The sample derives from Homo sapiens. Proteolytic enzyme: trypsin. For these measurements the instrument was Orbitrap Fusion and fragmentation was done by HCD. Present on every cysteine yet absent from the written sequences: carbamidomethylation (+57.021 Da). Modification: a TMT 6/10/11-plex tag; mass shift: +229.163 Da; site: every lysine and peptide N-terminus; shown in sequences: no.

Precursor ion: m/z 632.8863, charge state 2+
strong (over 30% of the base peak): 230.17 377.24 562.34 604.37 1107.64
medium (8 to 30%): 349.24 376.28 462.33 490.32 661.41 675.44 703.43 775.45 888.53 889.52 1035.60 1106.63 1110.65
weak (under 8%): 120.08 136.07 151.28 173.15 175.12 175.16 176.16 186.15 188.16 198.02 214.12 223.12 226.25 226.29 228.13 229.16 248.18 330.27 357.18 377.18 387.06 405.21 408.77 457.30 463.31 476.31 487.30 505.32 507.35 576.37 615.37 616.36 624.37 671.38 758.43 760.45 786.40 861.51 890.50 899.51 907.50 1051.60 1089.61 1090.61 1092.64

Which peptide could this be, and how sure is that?
FINVGEK (confidence 99%)

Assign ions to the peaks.
376.28 y1; 505.32 y2; 562.34 y3; 661.41 y4; 775.45 y5; 888.53 y6; 377.24 b1; 490.32 b2; 604.37 b3; 703.43 b4; 760.45 b5; 758.43 y5-NH3; 349.24 a1; 462.33 a2; 576.37 a3; 675.44 a4; 624.37 precursor-NH3++; 214.12 int. NV; 228.13 int. IN; 120.08 Imm-F; 230.17 tag ion

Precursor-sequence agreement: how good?
Error in ppm: -1.0 (calculated m/z 632.8869).

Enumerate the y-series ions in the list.
y1, y2, y3, y4, y5 and y6.